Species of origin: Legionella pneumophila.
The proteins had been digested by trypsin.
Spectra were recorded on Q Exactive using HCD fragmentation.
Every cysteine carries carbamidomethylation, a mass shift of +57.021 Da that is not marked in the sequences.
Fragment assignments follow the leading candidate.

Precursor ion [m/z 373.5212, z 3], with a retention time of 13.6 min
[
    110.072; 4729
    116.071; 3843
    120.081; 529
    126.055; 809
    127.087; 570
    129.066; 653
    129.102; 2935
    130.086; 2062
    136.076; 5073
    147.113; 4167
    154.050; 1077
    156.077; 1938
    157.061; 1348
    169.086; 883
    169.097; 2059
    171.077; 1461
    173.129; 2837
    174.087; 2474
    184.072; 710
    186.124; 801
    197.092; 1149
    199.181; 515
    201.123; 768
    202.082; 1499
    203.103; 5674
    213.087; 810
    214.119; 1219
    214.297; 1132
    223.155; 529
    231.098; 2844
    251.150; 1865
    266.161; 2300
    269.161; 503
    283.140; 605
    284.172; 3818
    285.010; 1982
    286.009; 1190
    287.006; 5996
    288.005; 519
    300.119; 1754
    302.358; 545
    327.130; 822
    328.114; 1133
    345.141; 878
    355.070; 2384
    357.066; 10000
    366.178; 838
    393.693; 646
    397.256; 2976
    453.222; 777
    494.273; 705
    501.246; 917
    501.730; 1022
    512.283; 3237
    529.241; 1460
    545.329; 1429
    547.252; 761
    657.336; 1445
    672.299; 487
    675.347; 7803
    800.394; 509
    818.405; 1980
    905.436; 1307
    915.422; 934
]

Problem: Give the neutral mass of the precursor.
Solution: 1117.542 Da, from (m/z − 1.00728) × 3.

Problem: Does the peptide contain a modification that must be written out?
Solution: Yes, record methylation on E4.

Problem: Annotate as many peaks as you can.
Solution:
110.072 immonium H
129.102 y1-H2O
130.086 y1-NH3
136.076 immonium Y
147.113 y1
186.124 a2
197.092 b2-NH3
214.119 b2
266.161 y2-H2O
283.140 b3-H2O
284.172 y2
327.130 internal NSE[Methyl]-H2O
345.141 internal NSE[Methyl]
366.178 internal DLH
397.256 y3
453.222 y7++
494.273 y4-H2O
501.730 y8-NH3++
512.283 y4
529.241 internal YDLH
657.336 y5-H2O
675.347 y5
800.394 y6-H2O
818.405 y6
905.436 y7

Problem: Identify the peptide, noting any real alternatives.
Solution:
#1 VNSE[Methyl]YDLHK, probability 90%

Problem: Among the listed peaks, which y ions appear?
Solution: y1, y2, y3, y4, y5, y6 and y7.

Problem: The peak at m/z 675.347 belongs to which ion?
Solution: At m/z 675.347 the ion is y5, which denotes the last 5 residues (YDLHK), charge 1+.

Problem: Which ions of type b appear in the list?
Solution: b2.